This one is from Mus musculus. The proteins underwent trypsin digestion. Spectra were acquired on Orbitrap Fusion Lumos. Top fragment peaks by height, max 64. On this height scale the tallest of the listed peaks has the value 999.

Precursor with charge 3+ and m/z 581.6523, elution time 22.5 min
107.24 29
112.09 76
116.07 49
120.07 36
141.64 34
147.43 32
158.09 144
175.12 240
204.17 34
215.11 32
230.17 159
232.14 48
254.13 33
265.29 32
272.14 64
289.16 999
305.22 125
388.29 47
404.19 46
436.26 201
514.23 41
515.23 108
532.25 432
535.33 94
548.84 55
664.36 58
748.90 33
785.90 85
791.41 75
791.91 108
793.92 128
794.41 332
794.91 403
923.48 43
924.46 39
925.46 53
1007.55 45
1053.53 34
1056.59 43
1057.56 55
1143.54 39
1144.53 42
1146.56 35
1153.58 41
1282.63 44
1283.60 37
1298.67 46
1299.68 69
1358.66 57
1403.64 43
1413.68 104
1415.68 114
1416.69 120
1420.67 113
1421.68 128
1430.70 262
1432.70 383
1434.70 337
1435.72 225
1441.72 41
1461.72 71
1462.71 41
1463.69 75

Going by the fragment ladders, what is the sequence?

The precursor appears at m/z 581.6523 with charge 3+; its neutral mass is 1741.935 Da.

Starting from water plus a proton (19.018), the y series reads from the C-terminus:
y1 175.12: +156.10 = R
y2 232.14: +57.02 = G
y3 289.16: +57.02 = G
y4 404.19: +115.03 = D
y5 532.25: +128.06 = Q
MH+ minus the last y ion: 1210.69 = a stretch of undetermined residues

b series from the N-terminal end, starting value H+ (1.007):
b1 436.26: +435.25 = M with the terminal +304.21
b2 535.33: +99.07 = V
b3 664.36: +129.03 = E

From b 664.36, y 532.25 and the neutral mass: 547.34 = a mass that would fit D + K(+304.21)

These singly charged ions give only part of the sequence: (+304.21)-MVE(547.34 Da)QDGGR.

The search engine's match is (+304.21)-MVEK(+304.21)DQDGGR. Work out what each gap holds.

Gap 547.34 -> K(+304.21)D (547.329)
Peptide mass: 1741.928 Da (calculated).

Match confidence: 0.99
Peak identities: 112.09 imm(R-NH3) | 158.09 y1-NH3+ | 175.12 y1+ | 215.11 y2-NH3+ | 232.14 y2+ | 272.14 y3-NH3+ | 289.16 y3+ | 305.22 intact tag | 404.19 y4+ | 436.26 b1+ | 514.23 y5-H2O+ | 515.23 y5-NH3+ | 532.25 y5+ | 535.33 b2+ | 548.84 b4++ | 664.36 b3+